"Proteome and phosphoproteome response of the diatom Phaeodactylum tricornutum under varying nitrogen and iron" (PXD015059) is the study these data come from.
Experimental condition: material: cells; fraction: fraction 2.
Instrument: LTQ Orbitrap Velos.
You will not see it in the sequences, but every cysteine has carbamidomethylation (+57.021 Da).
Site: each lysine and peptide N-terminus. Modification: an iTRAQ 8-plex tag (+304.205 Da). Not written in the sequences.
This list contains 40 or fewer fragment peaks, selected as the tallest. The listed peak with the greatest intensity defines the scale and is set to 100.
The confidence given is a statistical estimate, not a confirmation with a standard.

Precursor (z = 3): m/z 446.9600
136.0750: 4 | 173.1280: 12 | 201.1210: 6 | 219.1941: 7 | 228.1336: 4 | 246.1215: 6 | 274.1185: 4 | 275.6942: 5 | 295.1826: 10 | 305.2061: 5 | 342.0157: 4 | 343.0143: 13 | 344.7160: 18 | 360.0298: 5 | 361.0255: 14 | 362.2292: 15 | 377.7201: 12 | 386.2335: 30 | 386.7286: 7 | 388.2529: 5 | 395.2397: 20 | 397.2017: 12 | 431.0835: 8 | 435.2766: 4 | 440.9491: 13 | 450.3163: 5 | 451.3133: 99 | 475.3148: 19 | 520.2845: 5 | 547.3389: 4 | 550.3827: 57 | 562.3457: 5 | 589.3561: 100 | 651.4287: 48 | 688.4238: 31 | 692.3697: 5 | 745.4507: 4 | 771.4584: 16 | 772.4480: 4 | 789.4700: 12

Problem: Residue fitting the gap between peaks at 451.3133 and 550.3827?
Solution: Taking the difference yields 99.0694, in agreement with valine (V), residue mass 99.0684.

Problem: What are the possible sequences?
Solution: GLNVTVK
Assignment confidence: 0.90
Also possible: none in contention

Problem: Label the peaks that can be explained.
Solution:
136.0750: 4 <unknown> | 173.1280: 12 <internal-VT-CO> | 201.1210: 6 <internal-VT> | 219.1941: 7 <unknown> | 228.1336: 4 <internal-LN> | 246.1215: 6 <unknown> | 274.1185: 4 <unknown> | 275.6942: 5 <y2++> | 295.1826: 10 <unknown> | 305.2061: 5 <cleaved tag> | 342.0157: 4 <unknown> | 343.0143: 13 <unknown> | 344.7160: 18 <unknown> | 360.0298: 5 <unknown> | 361.0255: 14 <unknown> | 362.2292: 15 <b1> | 377.7201: 12 <unknown> | 386.2335: 30 <unknown> | 386.7286: 7 <unknown> | 388.2529: 5 <unknown> | 395.2397: 20 <unknown> | 397.2017: 12 <unknown> | 431.0835: 8 <unknown> | 435.2766: 4 <unknown> | 440.9491: 13 <p-H2O+++> | 450.3163: 5 <unknown> | 451.3133: 99 <y1> | 475.3148: 19 <b2> | 520.2845: 5 <unknown> | 547.3389: 4 <unknown> | 550.3827: 57 <y2> | 562.3457: 5 <unknown> | 589.3561: 100 <b3> | 651.4287: 48 <y3> | 688.4238: 31 <b4> | 692.3697: 5 <unknown> | 745.4507: 4 <unknown> | 771.4584: 16 <b5-H2O> | 772.4480: 4 <b5-NH3> | 789.4700: 12 <b5>

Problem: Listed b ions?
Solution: b1, b2, b3, b4 and b5.